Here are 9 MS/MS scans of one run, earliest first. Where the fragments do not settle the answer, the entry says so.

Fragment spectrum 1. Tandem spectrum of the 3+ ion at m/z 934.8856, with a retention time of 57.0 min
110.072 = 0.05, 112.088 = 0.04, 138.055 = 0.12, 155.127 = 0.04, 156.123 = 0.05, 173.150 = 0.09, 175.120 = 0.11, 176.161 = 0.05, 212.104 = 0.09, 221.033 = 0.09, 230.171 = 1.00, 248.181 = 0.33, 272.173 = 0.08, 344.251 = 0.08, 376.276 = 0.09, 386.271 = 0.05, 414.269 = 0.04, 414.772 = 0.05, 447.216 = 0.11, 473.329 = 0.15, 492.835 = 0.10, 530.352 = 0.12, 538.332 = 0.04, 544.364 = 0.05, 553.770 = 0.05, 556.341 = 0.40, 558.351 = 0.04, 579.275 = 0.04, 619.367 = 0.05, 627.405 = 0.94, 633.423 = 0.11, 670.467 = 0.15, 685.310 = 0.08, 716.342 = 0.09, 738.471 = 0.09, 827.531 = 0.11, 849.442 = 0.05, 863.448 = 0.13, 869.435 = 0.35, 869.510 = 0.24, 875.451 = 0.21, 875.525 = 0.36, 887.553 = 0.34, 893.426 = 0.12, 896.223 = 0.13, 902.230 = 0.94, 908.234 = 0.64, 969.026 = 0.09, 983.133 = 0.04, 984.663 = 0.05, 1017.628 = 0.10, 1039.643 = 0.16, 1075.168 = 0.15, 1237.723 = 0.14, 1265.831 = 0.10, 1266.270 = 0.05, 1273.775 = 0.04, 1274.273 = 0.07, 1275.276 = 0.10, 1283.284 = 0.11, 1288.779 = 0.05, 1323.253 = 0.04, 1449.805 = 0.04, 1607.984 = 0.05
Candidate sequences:
1) (tmt)-RTS(ph)PSK(tmt)PSSAPALK(tmt)PGPK(tmt) (prob. 90%)
Peak annotations:
imm(R-NH3) 112.088
intact tag 230.171
y(1) 376.276
b(1) 386.271
y(2) 473.329
y(5)++ 492.835
y(3) 530.352
b(3)-H3PO4 556.341
y(4) 627.405
y(8)++ 633.423
precursor-H3PO4+++ 902.230
y(13)++ 983.133
y(5) 984.663
y(14)-H2O++ 1017.628
b(14)-H3PO4++ 1039.643
y(15)++ 1075.168
y(8) 1265.831
y(12) 1607.984

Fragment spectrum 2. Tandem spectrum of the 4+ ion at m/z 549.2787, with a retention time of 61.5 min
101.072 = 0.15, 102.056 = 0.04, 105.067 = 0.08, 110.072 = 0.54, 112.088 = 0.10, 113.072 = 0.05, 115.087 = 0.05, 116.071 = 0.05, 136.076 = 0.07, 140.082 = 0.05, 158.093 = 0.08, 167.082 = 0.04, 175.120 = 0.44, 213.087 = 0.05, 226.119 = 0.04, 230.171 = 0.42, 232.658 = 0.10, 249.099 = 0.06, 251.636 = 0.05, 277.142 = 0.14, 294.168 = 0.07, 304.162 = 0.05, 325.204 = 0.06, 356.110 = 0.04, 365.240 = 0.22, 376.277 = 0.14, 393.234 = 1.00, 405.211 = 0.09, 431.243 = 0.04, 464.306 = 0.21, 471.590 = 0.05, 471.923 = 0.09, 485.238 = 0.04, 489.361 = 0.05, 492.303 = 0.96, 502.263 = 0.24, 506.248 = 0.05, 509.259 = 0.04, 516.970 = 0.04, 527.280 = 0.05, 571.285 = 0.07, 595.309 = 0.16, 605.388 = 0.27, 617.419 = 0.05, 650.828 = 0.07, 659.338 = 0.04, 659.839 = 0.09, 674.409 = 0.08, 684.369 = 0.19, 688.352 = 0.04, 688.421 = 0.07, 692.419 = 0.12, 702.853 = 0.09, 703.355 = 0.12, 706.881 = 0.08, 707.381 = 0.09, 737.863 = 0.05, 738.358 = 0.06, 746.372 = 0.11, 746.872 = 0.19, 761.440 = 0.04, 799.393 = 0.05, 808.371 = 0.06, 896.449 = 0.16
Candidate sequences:
1) (tmt)-YVLSSQHRPDIS(ph)PTER (prob. 99%)
Peak annotations:
imm(Q) 101.072
imm(E) 102.056
imm(H) 110.072
imm(R-NH3) 112.088
imm(Y) 136.076
y(1)-NH3 158.093
y(1) 175.120
internal PD 213.087
intact tag 230.171
y(4)++ 251.636
internal HR 294.168
y(2) 304.162
a(1) 365.240
b(1) 393.234
y(3) 405.211
a(2) 464.306
b(10)+++ 471.590
b(10)+++ isotope 471.923
y(4)-NH3 485.238
b(2) 492.303
y(4) 502.263
internal HRPD 506.248
internal SQHR 509.259
y(5)-H3PO4 571.285
y(10)-H3PO4++ 595.309
b(3) 605.388
y(11)-H3PO4++ 659.338
b(4)-H2O 674.409
y(6)-H3PO4 684.369
b(4) 692.419
y(12)-H3PO4++ 702.853
y(12)-H3PO4++ isotope 703.355
b(10)++ 706.881
b(10)++ isotope 707.381
y(13)-H3PO4++ 746.372
y(13)-H3PO4++ isotope 746.872
b(5)-H2O 761.440
y(7)-H3PO4 799.393
y(8)-H3PO4 896.449

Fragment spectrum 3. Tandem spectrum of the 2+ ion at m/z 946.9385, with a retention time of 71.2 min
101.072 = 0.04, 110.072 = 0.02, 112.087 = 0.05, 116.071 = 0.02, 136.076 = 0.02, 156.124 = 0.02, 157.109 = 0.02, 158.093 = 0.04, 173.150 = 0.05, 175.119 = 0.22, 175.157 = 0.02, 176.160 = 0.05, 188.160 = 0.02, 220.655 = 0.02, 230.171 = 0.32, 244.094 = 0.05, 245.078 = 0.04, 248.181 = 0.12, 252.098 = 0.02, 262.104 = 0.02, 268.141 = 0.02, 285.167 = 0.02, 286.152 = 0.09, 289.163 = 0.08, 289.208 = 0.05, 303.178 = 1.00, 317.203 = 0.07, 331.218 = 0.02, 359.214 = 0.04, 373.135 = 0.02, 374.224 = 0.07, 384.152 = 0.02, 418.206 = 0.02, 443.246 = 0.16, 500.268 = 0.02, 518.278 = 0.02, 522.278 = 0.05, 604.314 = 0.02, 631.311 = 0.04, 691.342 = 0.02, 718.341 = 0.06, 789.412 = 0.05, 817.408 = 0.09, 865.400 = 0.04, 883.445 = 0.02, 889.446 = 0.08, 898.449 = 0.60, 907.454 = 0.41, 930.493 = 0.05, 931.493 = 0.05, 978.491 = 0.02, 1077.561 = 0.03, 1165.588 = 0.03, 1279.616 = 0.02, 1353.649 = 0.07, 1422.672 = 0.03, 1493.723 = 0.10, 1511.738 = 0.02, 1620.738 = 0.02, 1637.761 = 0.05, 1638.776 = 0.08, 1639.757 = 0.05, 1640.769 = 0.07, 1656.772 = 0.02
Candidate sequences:
1) (tmt)-SGS(ph)GMSVISSSSVDQR (prob. 65%)
2) (tmt)-SGSGMS(ph)VISSSSVDQR (prob. 35%)
Peak annotations (best match):
imm(Q) 101.072
imm(R-NH3) 112.087
y(1)-H2O 157.109
y(1)-NH3 158.093
y(1) 175.119
intact tag 230.171
internal DQ 244.094
internal SSS 262.104
y(2)-H2O 285.167
y(2)-NH3 286.152
a(1) 289.208
y(2) 303.178
b(1) 317.203
b(2) 374.224
y(3) 418.206
b(3)-H3PO4 443.246
b(4)-H3PO4 500.268
y(5) 604.314
b(5)-H3PO4 631.311
y(6) 691.342
b(6)-H3PO4 718.341
b(7)-H3PO4 817.408
y(8) 865.400
b(8)-H3PO4 930.493
b(8)-H3PO4 isotope 931.493
y(9) 978.491
y(10) 1077.561

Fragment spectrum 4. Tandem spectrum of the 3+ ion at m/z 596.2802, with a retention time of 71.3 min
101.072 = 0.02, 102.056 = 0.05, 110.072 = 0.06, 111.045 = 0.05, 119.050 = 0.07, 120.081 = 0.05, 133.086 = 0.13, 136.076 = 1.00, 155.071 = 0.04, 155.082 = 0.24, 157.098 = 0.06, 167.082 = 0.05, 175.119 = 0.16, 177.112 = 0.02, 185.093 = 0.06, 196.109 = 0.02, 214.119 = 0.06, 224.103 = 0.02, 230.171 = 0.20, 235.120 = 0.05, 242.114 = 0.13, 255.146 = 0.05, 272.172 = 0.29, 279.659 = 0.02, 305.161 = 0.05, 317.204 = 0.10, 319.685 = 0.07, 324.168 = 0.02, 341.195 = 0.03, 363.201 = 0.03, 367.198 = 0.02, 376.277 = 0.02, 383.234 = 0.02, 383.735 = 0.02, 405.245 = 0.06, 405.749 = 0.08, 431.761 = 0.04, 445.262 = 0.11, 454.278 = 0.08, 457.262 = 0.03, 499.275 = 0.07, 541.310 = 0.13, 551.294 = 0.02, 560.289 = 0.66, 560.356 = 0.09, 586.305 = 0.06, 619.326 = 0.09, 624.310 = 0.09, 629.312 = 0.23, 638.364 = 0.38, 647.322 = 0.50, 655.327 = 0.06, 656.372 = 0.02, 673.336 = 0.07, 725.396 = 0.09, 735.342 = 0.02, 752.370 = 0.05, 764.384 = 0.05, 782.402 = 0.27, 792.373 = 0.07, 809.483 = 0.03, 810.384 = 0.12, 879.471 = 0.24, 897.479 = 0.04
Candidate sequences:
1) (tmt)-SQDSYPGSPSLS(ph)PR (prob. 95%)
Peak annotations:
imm(Q) 101.072
imm(Y) 136.076
internal PG 155.082
internal SP-CO 157.098
internal SP-H2O 167.082
y(1) 175.119
internal SP 185.093
internal PGS-H2O 224.103
intact tag 230.171
internal PGS 242.114
y(2)-NH3 255.146
y(2) 272.172
b(1) 317.204
y(6)-H3PO4++ 319.685
y(3)-H3PO4 341.195
y(7)-H3PO4++ 363.201
b(2) 445.262
y(4)-H3PO4 454.278
y(5)-H3PO4 541.310
b(3) 560.289
a(4) 619.326
b(4)-H2O 629.312
y(6)-H3PO4 638.364
b(4) 647.322
y(7)-H3PO4 725.396
b(5)-H2O 792.373
b(5) 810.384
y(9)-H3PO4 879.471

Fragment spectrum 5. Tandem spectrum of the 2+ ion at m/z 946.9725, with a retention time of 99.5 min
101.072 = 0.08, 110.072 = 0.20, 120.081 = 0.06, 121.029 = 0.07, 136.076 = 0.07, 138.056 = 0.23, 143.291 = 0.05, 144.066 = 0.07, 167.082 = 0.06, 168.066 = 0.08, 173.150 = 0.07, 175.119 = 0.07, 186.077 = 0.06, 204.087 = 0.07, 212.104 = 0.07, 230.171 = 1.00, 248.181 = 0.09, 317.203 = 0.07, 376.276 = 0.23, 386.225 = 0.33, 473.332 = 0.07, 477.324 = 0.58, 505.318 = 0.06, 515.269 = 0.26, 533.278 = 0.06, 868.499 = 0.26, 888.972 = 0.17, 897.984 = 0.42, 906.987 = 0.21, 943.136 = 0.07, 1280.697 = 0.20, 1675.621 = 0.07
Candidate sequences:
1) (tmt)-SS(ph)EPSIDYLDTK(tmt) (prob. 85%)
2) (tmt)-SSEPS(ph)IDYLDTK(tmt) (prob. 10%)
Peak annotations (best match):
imm(Y) 136.076
intact tag 230.171
b(1) 317.203
y(1) 376.276
b(2)-H3PO4 386.225
y(2) 477.324
b(3)-H3PO4 515.269
y(5) 868.499
precursor-H3PO4++ 897.984
y(9) 1280.697

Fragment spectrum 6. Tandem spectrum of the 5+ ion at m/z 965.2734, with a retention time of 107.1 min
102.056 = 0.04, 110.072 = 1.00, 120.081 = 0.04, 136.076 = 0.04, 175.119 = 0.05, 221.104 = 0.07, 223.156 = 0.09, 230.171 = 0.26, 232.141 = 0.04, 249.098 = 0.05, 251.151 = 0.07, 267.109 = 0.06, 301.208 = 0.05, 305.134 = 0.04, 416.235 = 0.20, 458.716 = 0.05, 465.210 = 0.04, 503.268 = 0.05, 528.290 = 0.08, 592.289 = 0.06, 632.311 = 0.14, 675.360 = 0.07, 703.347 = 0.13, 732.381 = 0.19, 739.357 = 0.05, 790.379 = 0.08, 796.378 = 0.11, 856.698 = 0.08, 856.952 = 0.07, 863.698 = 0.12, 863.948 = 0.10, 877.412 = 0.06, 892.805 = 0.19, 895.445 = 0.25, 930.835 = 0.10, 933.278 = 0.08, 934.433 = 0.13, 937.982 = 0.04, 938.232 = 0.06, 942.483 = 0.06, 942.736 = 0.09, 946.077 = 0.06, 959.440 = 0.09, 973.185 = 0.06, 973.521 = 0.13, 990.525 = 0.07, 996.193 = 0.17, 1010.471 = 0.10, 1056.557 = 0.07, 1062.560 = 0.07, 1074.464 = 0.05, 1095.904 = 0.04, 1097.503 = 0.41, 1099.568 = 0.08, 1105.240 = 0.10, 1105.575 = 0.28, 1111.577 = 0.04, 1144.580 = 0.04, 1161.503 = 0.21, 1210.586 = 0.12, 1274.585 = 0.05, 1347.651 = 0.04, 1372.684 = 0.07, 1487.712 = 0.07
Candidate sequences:
1) (tmt)-ADSEASSGPLLDDK(tmt)ASSK(tmt)NDLQS(ph)PTEHISDYGFGGVM(ox)GR (prob. 55%)
2) (tmt)-ADSEASSGPLLDDK(tmt)AS(ph)SK(tmt)NDLQSPTEHISDYGFGGVM(ox)GR (prob. 15%)
3) (tmt)-ADSEASSGPLLDDK(tmt)ASS(ph)K(tmt)NDLQSPTEHISDYGFGGVM(ox)GR (prob. 15%)
4) (tmt)-ADSEASSGPLLDDK(tmt)ASSK(tmt)NDLQSPT(ph)EHISDYGFGGVM(ox)GR (prob. 10%)
Peak annotations (best match):
imm(E) 102.056
imm(H) 110.072
imm(F) 120.081
imm(Y) 136.076
y(1) 175.119
internal HI-CO 223.156
intact tag 230.171
y(2) 232.141
internal EH-H2O 249.098
internal HI 251.151
internal EH 267.109
b(1) 301.208
b(2) 416.235
internal PTEH 465.210
b(3) 503.268
y(6)-CH4SO 528.290
y(6) 592.289
b(4) 632.311
y(7)-CH4SO 675.360
b(5) 703.347
y(8)-CH4SO 732.381
y(7) 739.357
b(6) 790.379
y(8) 796.378
b(7) 877.412
b(20)+++ 892.805
y(9)-CH4SO 895.445
b(8) 934.433
y(9) 959.440
b(22)+++ 973.185
b(22)+++ isotope 973.521
y(10)-CH4SO 1010.471
y(10) 1074.464
y(11)-CH4SO 1097.503
b(10) 1144.580
y(11) 1161.503
y(12)-CH4SO 1210.586
y(12) 1274.585
y(13)-CH4SO 1347.651
b(12) 1372.684
b(13) 1487.712

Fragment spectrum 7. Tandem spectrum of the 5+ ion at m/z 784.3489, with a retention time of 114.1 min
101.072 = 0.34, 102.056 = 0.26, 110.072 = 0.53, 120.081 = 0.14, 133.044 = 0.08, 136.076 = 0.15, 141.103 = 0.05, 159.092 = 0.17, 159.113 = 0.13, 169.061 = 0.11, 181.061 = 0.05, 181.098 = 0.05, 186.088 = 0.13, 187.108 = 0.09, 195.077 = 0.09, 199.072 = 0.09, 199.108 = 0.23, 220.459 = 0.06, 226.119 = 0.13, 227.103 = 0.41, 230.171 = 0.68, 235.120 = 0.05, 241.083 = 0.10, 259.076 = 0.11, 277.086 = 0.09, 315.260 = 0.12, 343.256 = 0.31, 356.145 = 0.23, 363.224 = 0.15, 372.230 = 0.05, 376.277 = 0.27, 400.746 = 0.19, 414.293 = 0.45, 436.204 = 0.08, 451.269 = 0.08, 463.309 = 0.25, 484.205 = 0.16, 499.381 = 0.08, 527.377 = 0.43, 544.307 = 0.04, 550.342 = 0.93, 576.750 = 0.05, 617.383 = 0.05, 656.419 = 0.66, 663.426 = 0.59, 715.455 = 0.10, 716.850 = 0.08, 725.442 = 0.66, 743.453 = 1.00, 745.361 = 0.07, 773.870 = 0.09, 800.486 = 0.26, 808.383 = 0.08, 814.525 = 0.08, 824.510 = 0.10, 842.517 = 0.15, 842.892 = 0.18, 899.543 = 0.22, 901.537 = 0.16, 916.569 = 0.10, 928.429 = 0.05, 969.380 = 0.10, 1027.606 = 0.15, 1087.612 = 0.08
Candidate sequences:
1) (tmt)-IALESVGQPEEQM(ox)ESGNC(cam)S(ph)GGDDDWTHLSSK(tmt) (prob. 80%)
2) (tmt)-IALESVGQPEEQM(ox)ES(ph)GNC(cam)SGGDDDWTHLSSK(tmt) (prob. 15%)
Peak annotations (best match):
imm(Q) 101.072
imm(E) 102.056
imm(H) 110.072
imm(C(cam)) 133.044
imm(W) 159.092
internal SV-CO 159.113
internal GQ 186.088
internal SV 187.108
internal PE-CO 199.108
internal QP 226.119
internal PE 227.103
intact tag 230.171
internal M(ox)E-H2O 259.076
internal M(ox)E 277.086
a(1) 315.260
b(1) 343.256
internal PEE 356.145
y(1) 376.277
y(5)++ 400.746
b(2) 414.293
y(6)++ 451.269
y(2) 463.309
internal QPEE 484.205
a(3) 499.381
b(3) 527.377
y(7)++ 544.307
y(3) 550.342
b(4) 656.419
y(4) 663.426
a(5) 715.455
y(10)++ 716.850
b(5)-H2O 725.442
b(5) 743.453
y(11)++ 745.361
y(12)++ 773.870
y(5) 800.486
y(13)-H3PO4++ 808.383
a(6) 814.525
b(6)-H2O 824.510
b(6) 842.517
b(7) 899.543
y(6) 901.537
b(8) 1027.606
y(7) 1087.612

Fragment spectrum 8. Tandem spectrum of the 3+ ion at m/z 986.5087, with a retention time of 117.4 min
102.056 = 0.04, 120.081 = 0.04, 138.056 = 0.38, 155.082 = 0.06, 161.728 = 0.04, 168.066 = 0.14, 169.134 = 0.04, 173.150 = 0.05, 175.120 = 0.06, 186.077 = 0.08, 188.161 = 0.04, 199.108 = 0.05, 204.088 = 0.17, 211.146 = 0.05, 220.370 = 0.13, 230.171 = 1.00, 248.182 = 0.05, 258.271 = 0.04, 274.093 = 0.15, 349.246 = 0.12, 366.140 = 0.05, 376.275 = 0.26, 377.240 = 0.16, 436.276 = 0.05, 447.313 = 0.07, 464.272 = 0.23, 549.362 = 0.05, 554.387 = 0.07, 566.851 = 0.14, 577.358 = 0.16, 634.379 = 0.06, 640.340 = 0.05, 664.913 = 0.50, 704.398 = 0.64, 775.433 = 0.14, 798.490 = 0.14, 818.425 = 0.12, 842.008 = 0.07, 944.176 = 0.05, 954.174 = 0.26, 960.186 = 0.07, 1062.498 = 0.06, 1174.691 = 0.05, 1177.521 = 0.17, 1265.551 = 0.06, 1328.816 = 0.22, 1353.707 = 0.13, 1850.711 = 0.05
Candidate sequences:
1) (tmt)-FSIGS(ph)DEDDSPGLPVK(tmt)APC(cam)AK(tmt) (prob. 99%)
Peak annotations:
imm(E) 102.056
imm(F) 120.081
internal PG 155.082
internal LP 211.146
intact tag 230.171
a(1) 349.246
y(1) 376.275
b(1) 377.240
a(2) 436.276
y(2) 447.313
b(2) 464.272
a(3) 549.362
internal PVK(tmt) 554.387
y(6)++ 566.851
b(3) 577.358
b(4) 634.379
y(8)++ 664.913
y(4) 704.398
y(5) 775.433
y(11)++ 798.490
b(6)-H3PO4 818.425
y(12)++ 842.008
b(8)-H3PO4 1062.498
b(9)-H3PO4 1177.521
y(8) 1328.816

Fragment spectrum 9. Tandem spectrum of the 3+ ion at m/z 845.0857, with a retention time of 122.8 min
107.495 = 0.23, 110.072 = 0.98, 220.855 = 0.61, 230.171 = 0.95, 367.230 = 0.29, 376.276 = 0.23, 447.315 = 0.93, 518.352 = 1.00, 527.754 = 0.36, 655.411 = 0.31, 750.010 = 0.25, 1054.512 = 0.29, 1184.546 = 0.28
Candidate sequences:
1) (tmt)-HLS(ph)STSDDEPLSSVNHAAK(tmt) (prob. 25%)
2) (tmt)-HLSSTS(ph)DDEPLSSVNHAAK(tmt) (prob. 25%)
3) (tmt)-HLSS(ph)TSDDEPLSSVNHAAK(tmt) (prob. 25%)
4) (tmt)-HLSST(ph)SDDEPLSSVNHAAK(tmt) (prob. 15%)
Peak annotations (best match):
imm(H) 110.072
intact tag 230.171
b(1) 367.230
y(1) 376.276
y(2) 447.315
y(3) 518.352
b(8)-H3PO4++ 527.754
y(4) 655.411
b(8)-H3PO4 1054.512

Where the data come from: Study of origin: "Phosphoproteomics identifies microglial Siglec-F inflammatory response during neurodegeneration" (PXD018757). The biological material was derived from Mus musculus. Sample details: method: TMT labelled, phosphopeptide enrichment, LC-MS/MS. Digestion: trypsin. For these spectra the fragmentation method was HCD.